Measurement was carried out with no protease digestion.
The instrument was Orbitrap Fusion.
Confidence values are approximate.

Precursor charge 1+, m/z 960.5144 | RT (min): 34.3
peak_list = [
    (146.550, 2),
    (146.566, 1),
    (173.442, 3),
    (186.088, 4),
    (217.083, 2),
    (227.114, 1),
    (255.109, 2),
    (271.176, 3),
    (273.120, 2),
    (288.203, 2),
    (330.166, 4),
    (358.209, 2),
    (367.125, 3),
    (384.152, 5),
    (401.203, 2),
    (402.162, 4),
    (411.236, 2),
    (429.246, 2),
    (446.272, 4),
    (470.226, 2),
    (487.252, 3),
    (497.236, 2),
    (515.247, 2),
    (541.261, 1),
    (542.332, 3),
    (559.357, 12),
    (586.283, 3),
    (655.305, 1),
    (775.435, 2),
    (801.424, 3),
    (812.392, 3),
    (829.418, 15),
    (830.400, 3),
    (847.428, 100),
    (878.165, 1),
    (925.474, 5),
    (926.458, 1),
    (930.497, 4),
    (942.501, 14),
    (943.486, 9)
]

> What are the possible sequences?
GQSELASRL (0.99)

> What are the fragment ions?
186.09 -> b2 | 273.12 -> b3 | 288.20 -> y2 | 330.17 -> internal SEL | 384.15 -> b4-H2O | 401.20 -> internal SELA | 402.16 -> b4 | 429.25 -> y4-NH3 | 446.27 -> y4 | 487.25 -> a5 | 497.24 -> b5-H2O | 515.25 -> b5 | 542.33 -> y5-NH3 | 559.36 -> y5 | 586.28 -> b6 | 655.31 -> b7-H2O | 775.44 -> y7 | 801.42 -> a8 | 812.39 -> b8-NH3 | 829.42 -> b8 | 942.50 -> p-H2O | 943.49 -> p-NH3

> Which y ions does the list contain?
y2, y4, y5 and y7.

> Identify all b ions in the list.
b2, b3, b4, b5, b6 and b8.

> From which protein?
Maspardin (SPG21, Q9NZD8), residues 192 to 200.